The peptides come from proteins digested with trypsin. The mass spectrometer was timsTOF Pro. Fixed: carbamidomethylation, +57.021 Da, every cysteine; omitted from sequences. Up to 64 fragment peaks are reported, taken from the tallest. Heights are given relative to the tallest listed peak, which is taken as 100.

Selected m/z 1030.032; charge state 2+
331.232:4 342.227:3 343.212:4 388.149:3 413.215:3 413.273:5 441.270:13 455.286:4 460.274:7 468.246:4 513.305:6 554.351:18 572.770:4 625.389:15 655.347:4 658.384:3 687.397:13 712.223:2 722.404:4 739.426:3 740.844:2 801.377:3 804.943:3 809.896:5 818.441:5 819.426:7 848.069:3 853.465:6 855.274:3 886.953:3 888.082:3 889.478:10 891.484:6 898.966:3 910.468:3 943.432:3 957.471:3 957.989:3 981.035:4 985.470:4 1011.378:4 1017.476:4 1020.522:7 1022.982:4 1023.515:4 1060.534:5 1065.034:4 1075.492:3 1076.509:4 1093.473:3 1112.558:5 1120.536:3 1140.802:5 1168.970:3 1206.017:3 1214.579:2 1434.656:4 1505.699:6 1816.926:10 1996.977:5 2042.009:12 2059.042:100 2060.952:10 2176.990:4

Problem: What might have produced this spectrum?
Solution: IEVVIANNDAMAMGAVEALK, 99%

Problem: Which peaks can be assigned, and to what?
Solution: 331.23 [y3], 460.27 [y4], 687.40 [y7], 818.44 [y8], 889.48 [y9], 1020.52 [y10], 1434.66 [y14], 1505.70 [y15], 809.90 [y16++], 1816.93 [y18], 441.27 [b4], 554.35 [b5], 625.39 [b6], 739.43 [b7], 853.47 [b8], 801.38 [y16-NH3++], 722.40 [b7-NH3], 413.27 [a4], 2059.04 [precursor], 413.22 [int IANN]

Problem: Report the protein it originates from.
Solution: D-galactose/methyl-galactoside binding periplasmic protein MglB (mglB, P0AEE5), residues 227 to 246.

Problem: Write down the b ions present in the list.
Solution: b4, b5, b6, b7 and b8.

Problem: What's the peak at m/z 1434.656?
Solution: The identity of the m/z 1434.656 peak is y14: the last 14 residues (NNDAMAMGAVEALK), charge 1+.